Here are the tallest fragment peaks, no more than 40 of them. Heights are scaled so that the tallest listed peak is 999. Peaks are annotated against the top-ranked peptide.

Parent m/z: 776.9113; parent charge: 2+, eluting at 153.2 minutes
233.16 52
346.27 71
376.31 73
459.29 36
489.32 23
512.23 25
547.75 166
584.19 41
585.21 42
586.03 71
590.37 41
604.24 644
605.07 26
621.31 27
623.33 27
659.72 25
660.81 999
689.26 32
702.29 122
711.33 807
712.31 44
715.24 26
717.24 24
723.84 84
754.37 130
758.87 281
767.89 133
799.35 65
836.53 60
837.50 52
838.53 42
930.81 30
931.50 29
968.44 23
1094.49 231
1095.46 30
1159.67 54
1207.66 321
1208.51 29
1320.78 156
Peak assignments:
y2	233.16
y3	346.27
y4	459.29
y7	702.29
y8	799.35
b3	623.33
b4	754.37
b8	1094.49
b9	1207.66
b10	1320.78
prec-H2O(2+)	767.89
b8 iso1	1095.46
b9 iso1	1208.51
Candidate sequences: {"[+229.1629]-TYEMPDGAIITL": "99%"}
Mods: a TMT 6/10/11-plex tag on the N-terminus
Precursor mass error: +1.5 ppm
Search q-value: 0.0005
Species: Paratrimastix pyriformis
Precursor neutral mass: 1551.808 Da
Specificity: one end was not made by the enzyme

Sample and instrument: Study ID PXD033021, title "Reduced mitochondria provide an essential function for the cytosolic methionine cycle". The biological material was derived from Paratrimastix pyriformis. Recorded for this sample: material: cells; tmt channels: differential centrifugation subcellular fractions (LOPIT). Enzyme used for proteolysis: trypsin. Fragmentation was carried out by CID, with Orbitrap Fusion as the instrument. The fragment scans are low resolution (about ±0.5 m/z).